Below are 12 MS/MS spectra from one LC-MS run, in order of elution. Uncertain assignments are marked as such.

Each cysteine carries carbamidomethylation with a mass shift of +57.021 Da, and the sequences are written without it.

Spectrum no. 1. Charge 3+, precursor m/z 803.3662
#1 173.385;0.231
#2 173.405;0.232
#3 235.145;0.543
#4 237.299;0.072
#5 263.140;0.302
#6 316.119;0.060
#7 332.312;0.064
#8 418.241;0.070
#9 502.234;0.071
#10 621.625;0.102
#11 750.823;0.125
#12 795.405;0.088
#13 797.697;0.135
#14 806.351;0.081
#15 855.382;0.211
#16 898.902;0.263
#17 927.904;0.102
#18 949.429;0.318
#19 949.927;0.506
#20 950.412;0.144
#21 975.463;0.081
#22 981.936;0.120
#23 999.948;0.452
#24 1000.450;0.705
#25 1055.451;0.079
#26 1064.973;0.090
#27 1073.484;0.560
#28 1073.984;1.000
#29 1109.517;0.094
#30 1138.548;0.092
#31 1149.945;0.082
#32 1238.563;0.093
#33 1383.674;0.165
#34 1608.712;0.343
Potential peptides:
1) VYFTTSTPGSEETCESDIEKK	fairly confident, 90%
Precursor mass error: +1.3 ppm | From protein: WD40-like Beta Propeller Repeat protein (FEAC_03170, A0A0D8FXK3) | Species: Ferrimicrobium acidiphilum | Peptide ends: one end was not made by the enzyme
Fragment ions: y19²⁺+i 1073.984 | y18²⁺+i 1000.450 | y19²⁺ 1073.484 | a2 235.145 | y17²⁺+i 949.927 | y18²⁺ 999.948 | y14 1608.712 | y17²⁺ 949.429 | b2 263.140 | y16²⁺ 898.902 | y15²⁺ 855.382 | precursor-NH3³⁺ 797.697 | y9 1109.517 | y10 1238.563 | y19-NH3²⁺ 1064.973

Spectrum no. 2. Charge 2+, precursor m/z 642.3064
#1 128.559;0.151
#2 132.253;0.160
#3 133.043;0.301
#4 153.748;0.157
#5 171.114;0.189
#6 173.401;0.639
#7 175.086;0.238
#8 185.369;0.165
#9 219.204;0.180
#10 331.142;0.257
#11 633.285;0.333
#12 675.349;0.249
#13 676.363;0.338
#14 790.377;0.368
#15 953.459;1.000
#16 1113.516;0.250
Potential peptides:
1) GLCGGYN(+0.98)SSVIR	tentative, 60%
2) none of these	tentative, 40%
Fragment ions: y9 953.459 | y6 676.363 | immonium C(cam) 133.043 | b3 331.142 | y10 1113.516 | b2 171.114

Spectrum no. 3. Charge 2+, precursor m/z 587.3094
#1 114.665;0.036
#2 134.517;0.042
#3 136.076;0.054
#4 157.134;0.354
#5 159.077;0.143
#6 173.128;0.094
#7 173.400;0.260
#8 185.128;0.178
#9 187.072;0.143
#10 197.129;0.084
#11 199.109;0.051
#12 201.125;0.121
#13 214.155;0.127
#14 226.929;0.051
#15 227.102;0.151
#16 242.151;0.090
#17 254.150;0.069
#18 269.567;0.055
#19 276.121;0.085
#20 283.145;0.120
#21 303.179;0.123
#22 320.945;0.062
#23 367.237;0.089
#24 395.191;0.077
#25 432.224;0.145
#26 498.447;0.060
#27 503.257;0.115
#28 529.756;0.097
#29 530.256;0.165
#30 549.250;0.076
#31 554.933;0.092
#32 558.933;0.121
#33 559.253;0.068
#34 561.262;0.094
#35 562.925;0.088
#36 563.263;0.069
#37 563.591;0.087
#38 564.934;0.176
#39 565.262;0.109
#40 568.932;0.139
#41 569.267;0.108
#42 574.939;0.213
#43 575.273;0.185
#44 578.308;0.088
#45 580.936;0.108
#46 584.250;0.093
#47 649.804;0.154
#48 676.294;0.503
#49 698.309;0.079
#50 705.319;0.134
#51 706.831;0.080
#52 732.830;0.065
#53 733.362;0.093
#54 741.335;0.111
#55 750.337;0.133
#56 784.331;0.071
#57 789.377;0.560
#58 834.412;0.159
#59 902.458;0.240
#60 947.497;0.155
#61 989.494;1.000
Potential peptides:
1) AISLLDQ(+0.98)QER	fairly confident, 85%
2) AISLLDQQ(+0.98)ER	doubtful, 10%
Precursor mass error: +0.5 ppm | From protein: Uncharacterized protein (FEAC_18150, A0A0D8FT46) | Species: Ferrimicrobium acidiphilum
Fragment ions for the first candidate: y8 989.494 | y6 789.377 | y5 676.294 | a2 157.134 | y7 902.458 | b2 185.128 | y3 432.224 | y4 561.262 | b4-H2O 367.237 | precursor-H2O²⁺ 578.308 | y6²⁺ 395.191 | b3-H2O 254.150

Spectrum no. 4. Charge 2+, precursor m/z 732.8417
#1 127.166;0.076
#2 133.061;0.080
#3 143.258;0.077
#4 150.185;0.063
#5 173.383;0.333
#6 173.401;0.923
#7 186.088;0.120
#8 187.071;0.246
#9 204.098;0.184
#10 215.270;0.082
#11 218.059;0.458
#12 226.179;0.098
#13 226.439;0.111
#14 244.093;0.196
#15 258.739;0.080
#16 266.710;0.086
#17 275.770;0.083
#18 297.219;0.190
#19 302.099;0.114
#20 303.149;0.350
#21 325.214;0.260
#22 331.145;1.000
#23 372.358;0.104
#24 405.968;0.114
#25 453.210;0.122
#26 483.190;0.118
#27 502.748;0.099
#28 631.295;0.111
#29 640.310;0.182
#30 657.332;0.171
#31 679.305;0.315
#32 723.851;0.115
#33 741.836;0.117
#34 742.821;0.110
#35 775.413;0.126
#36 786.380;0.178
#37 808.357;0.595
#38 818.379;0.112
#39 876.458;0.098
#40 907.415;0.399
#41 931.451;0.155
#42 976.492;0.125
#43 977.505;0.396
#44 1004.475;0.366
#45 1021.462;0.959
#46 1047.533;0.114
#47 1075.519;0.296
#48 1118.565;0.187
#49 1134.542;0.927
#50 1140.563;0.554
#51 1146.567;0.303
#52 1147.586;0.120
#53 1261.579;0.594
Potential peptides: unassigned

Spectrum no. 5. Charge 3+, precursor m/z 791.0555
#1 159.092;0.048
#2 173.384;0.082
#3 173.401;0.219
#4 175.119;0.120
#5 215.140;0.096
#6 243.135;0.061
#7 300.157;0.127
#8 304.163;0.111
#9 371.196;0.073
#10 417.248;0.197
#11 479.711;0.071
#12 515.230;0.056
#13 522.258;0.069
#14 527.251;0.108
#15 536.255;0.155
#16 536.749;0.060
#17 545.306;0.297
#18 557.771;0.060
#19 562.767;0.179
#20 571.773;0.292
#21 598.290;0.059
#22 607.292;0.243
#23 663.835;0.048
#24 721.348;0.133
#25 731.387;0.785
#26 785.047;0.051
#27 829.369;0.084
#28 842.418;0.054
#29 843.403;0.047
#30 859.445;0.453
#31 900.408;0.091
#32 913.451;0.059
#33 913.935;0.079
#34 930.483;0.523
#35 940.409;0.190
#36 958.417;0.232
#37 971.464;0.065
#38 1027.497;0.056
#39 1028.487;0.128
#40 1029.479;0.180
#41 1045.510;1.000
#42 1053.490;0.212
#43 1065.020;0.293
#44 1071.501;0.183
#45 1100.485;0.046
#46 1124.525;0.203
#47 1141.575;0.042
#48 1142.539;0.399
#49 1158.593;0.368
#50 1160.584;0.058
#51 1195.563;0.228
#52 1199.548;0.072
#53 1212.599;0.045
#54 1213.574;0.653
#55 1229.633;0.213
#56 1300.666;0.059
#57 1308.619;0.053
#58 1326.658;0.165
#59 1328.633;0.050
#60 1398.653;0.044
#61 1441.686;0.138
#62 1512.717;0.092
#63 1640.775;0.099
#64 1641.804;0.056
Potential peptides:
1) ELADDREELAALN(+0.98)AQWQLER	confident, 99%
Precursor mass error: -0.2 ppm | From protein: Chaperone protein ClpB (clpB, A0A0D8FVV8) | Species: Ferrimicrobium acidiphilum
Fragment ions: y8 1045.510 | y5 731.387 | b11 1213.574 | y7 930.483 | y6 859.445 | b10 1142.539 | y9 1158.593 | y4 545.306 | y18²⁺ 1065.020 | b10²⁺ 571.773 | b11²⁺ 607.292 | b8 958.417 | b11-H2O 1195.563 | y10 1229.633 | b9-H2O 1053.490 | b10-H2O 1124.525 | y3 417.248 | b8-H2O 940.409 | b9 1071.501 | b10-H2O²⁺ 562.767 | b12 1326.658 | b9²⁺ 536.255 | b13 1441.686 | b13²⁺ 721.348 | y8-NH3 1028.487 | int LAD 300.157 | y1 175.119 | y2 304.163 | b9-H2O²⁺ 527.251 | b15 1640.775 | a2 215.140 | b14 1512.717 | b7 829.369 | b16²⁺ 913.935 | int QLE 371.196 | b8²⁺ 479.711 | b2 243.135 | y11 1300.666 | y7-NH3 913.451 | b11-H2O²⁺ 598.290 | y8-H2O 1027.497 | y6-NH3 842.418 | immonium W 159.092 | b12²⁺ 663.835 | y10-NH3 1212.599 | y9-NH3 1141.575

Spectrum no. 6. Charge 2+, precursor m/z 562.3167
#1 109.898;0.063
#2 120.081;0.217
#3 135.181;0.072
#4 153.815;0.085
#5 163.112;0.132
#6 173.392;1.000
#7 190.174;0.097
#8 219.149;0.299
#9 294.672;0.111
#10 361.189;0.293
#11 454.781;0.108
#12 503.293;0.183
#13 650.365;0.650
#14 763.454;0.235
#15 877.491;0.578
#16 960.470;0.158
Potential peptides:
1) FVNIFGGITR	fairly confident, 90%
Precursor mass error: +0.2 ppm | From protein: Succinate--CoA ligase [ADP-forming] subunit beta (sucC, A0A0D8FTE7) | Species: Ferrimicrobium acidiphilum | Peptide ends: one end was not made by the enzyme
Fragment ions: y6 650.365 | y8 877.491 | a2 219.149 | b3 361.189 | y7 763.454 | immonium F 120.081 | y5 503.293

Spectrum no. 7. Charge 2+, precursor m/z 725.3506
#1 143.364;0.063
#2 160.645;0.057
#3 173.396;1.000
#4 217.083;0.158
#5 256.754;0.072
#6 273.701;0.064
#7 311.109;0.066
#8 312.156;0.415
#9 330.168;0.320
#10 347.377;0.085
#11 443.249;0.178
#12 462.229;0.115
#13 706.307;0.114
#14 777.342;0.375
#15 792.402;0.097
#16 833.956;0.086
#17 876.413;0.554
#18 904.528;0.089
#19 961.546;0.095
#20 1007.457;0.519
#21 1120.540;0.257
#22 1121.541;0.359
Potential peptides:
1) DTILMVADEWEK	confident, 99%
Precursor mass error: +0.6 ppm | From protein: Aspartate--tRNA(Asp/Asn) ligase (aspS, A0A0D8FR63) | Species: Ferrimicrobium acidiphilum | Peptide ends: one end was not made by the enzyme
Fragment ions: y7 876.413 | y8 1007.457 | b3-H2O 312.156 | y6 777.342 | b3 330.168 | y9 1120.540 | b4 443.249 | b2 217.083 | y3 462.229 | y5 706.307

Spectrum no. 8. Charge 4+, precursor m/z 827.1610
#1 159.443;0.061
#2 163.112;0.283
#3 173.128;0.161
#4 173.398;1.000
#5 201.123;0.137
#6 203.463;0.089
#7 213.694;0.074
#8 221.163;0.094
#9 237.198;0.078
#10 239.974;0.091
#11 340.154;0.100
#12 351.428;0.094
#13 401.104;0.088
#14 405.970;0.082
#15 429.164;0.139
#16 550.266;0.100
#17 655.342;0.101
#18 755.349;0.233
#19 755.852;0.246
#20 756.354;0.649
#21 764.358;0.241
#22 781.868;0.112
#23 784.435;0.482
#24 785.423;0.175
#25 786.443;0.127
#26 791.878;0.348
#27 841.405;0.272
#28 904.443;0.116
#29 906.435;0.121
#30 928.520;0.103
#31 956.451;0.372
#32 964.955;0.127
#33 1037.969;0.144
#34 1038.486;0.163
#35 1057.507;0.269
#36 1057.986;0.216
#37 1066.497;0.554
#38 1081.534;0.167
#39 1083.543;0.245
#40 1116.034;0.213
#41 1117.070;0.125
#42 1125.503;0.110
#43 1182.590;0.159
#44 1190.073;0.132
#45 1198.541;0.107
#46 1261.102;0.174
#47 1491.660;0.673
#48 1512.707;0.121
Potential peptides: unknown

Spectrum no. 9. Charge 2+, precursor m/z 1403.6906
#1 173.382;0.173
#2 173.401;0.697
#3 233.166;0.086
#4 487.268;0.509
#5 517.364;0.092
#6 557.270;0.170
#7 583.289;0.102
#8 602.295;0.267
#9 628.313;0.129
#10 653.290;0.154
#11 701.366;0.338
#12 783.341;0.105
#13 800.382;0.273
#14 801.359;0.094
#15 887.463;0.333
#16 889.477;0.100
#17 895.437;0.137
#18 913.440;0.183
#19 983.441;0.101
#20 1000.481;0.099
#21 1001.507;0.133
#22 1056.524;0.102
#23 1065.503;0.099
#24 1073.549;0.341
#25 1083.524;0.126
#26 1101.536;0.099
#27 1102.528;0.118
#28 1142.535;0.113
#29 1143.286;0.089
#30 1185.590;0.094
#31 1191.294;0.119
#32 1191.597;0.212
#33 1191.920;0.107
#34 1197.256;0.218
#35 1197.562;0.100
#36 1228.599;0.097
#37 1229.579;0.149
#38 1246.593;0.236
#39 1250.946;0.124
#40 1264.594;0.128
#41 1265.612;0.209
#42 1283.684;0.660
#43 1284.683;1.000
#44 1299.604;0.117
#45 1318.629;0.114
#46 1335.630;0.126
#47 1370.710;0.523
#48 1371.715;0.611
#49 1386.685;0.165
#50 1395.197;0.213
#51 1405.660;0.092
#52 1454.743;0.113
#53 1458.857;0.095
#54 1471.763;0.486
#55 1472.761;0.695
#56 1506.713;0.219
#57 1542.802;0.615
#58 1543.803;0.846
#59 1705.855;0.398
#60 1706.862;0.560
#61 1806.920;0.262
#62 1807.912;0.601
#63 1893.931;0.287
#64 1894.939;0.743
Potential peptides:
1) FLN(-17.03)AQAGDLSTYATSPIWSVVDGPWK	tentative, 55%
2) FLNAQ(-17.03)AGDLSTYATSPIWSVVDGPWK	doubtful, 15%
3) none of these	doubtful, 30%
Fragment ions for the first candidate: y11+i 1284.683 | y14+i 1543.803 | y13+i 1472.761 | y11 1283.684 | y14 1542.802 | y12+i 1371.715 | y15+i 1706.862 | y12 1370.710 | y4 487.268 | y13 1471.763 | y15 1705.855 | y9 1073.549 | y6 701.366 | y8 887.463 | y17 1893.931 | y5 602.295 | y16 1806.920 | b12-H2O 1246.593 | precursor-NH3²⁺ 1395.197 | b9 913.440 | b5 557.270 | b9-H2O 895.437 | b6 628.313 | b12 1264.594 | b11-H2O 1083.524 | b13 1335.630 | y13-NH3 1454.743 | b8-NH3 783.341 | y9-NH3 1056.524 | b10-NH3 983.441 | b11 1101.536 | b10 1000.481 | a2 233.166

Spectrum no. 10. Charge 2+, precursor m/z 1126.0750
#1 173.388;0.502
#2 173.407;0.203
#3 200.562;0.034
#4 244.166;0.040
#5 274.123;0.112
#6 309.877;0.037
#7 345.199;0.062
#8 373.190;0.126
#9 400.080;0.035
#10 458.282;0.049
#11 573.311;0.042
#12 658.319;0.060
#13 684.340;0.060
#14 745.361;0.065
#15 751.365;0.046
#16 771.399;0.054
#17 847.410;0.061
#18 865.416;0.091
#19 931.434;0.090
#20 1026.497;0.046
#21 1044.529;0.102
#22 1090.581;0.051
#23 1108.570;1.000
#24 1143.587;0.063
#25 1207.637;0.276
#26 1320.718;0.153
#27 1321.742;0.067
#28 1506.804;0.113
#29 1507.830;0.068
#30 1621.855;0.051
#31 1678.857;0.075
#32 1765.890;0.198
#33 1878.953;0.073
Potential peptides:
1) AAMVLSGDWLVPFLNQ(+0.98)TYPK	tentative, 60%
2) AAMVLSGDWLVPFLN(+0.98)QTYPK	tentative, 40%
From protein: Multiple sugar-binding protein (msmE, A0A0D8FU92) | Species: Ferrimicrobium acidiphilum
Fragment ions for the first candidate: y9 1108.570 | y10 1207.637 | y15 1765.890 | y11 1320.718 | b4 373.190 | y12 1506.804 | b3 274.123 | b10 1044.529 | b9 931.434 | y14 1678.857 | y16 1878.953 | b8 745.361 | b11 1143.587 | a4 345.199 | y7-NH3 847.410 | y13 1621.855 | b10-H2O 1026.497 | y6 751.365 | b6 573.311 | y2 244.166

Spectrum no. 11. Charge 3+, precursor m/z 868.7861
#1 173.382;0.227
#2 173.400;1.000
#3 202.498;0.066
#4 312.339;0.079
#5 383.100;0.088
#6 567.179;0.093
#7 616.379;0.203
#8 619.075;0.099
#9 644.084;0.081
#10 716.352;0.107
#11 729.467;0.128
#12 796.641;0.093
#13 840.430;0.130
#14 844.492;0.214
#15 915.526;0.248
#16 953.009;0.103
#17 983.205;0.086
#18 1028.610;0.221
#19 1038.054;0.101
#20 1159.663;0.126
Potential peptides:
1) VVEM(+15.99)AGIGPAPFAGMMLADLGATVIR selected as M+1	tentative, 50%
2) VVEMAGIGPAPFAGM(+15.99)MLADLGATVIR selected as M+1	doubtful, 30%
3) none of these	doubtful, 20%
Fragment ions for the first candidate: y9 915.526 | y10 1028.610 | y8 844.492 | y6 616.379 | y7 729.467 | y11 1159.663

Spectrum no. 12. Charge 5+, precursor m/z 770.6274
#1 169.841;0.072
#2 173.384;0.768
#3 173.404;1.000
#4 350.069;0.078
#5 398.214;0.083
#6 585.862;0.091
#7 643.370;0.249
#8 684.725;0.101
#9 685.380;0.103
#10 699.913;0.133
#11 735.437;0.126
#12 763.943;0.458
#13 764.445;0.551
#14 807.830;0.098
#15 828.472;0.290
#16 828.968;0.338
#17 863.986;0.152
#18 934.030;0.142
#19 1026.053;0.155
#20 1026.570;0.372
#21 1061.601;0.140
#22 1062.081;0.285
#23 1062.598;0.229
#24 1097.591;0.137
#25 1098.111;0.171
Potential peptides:
1) TKENIVLFIDEIHTLVGAGAAEGAIDAASILKPMLAR selected as M+1	fairly confident, 85%
2) none of these	doubtful, 15%
From protein: ATP-dependent Clp protease ATP-binding subunit ClpC1 (clpC1, A0A0D8FUM5) | Species: Ferrimicrobium acidiphilum
Fragment ions: y15²⁺+i 764.445 | y15²⁺ 763.943 | y16²⁺+i 828.968 | y16²⁺ 828.472 | y12²⁺ 643.370 | y23²⁺ 1098.111 | b19²⁺ 1026.053 | y17²⁺ 863.986 | b20²⁺ 1061.601 | y13²⁺ 699.913 | y14²⁺ 735.437 | b6 685.380 | y11²⁺ 585.862

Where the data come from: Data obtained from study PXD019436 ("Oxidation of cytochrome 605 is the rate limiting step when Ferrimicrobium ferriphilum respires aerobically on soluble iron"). Biological source: Ferrimicrobium acidiphilum DSM 19497. Sample conditions: run type: fraction series; strain: DSM 19497; material: cells; fraction: basic reverse phase fraction 06. Digestion: trypsin. The spectra come from Orbitrap Fusion, and fragmentation was by HCD.